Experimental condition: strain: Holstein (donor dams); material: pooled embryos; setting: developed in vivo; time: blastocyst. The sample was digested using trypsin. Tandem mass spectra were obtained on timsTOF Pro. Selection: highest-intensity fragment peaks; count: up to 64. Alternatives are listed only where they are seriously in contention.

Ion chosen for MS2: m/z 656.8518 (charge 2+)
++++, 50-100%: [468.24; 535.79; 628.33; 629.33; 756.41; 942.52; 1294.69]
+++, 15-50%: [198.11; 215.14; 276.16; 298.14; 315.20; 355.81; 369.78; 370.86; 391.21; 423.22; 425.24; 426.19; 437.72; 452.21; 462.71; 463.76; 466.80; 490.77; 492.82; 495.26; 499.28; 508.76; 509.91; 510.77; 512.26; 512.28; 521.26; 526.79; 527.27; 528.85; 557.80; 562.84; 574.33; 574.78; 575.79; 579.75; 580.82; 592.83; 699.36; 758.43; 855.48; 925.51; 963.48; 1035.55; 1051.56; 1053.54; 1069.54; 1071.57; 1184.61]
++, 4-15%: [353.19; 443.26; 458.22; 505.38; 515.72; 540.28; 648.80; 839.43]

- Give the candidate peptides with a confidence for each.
  ELQSVKPSEAPK (confidence 0.99)

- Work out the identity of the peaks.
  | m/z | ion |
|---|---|
| 942.52 | y9 |
| 535.79 | y10^2 |
| 756.41 | y7 |
| 628.33 | y6 |
| 1069.54 | b10 |
| 215.14 | a2 |
| 855.48 | y8 |
| 1051.56 | b10-18 |
| 1053.54 | y10-17 |
| 527.27 | y10-17^2 |
| 925.51 | y9-17 |
| 315.20 | y3 |
| 298.14 | int. EAP |
| 526.79 | y10-18^2 |
| 443.26 | int. QSVK |
| 353.19 | b3-18 |
| 458.22 | b4 |